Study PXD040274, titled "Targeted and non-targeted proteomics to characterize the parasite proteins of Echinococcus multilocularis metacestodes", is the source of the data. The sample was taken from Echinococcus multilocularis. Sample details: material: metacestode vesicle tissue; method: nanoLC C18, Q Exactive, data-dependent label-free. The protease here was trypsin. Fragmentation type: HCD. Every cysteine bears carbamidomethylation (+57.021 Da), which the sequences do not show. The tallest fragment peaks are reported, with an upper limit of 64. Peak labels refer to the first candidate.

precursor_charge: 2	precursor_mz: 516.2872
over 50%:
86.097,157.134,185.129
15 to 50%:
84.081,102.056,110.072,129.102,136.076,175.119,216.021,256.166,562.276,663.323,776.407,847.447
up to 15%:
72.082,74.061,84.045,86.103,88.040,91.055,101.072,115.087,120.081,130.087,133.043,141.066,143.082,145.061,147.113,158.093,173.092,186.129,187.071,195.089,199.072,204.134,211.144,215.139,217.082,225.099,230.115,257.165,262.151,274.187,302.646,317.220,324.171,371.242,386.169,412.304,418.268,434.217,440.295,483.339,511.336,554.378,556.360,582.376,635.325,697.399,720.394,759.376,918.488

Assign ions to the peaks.
immonium L/I	86.097
b2	185.129
a2	157.134
y5	663.323
y7	847.447
b3	256.166
y6	776.407
y1	175.119
y4	562.276
immonium Q-NH3	84.045
y8	918.488
y3	434.217
immonium V	72.082
immonium C(cam)	133.043
internal AA	143.082
immonium Q	101.072
internal AA-CO	115.087
immonium T	74.061
y6-NH3	759.376
internal LT	215.139
y2	274.187
internal TQ	230.115
y1-NH3	158.093

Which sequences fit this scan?
1) LAALTQCVR	99%

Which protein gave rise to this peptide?
Huntingtin interacting protein 1 (EmuJ_000728100, A0A068Y8Z2), residues 200 to 208.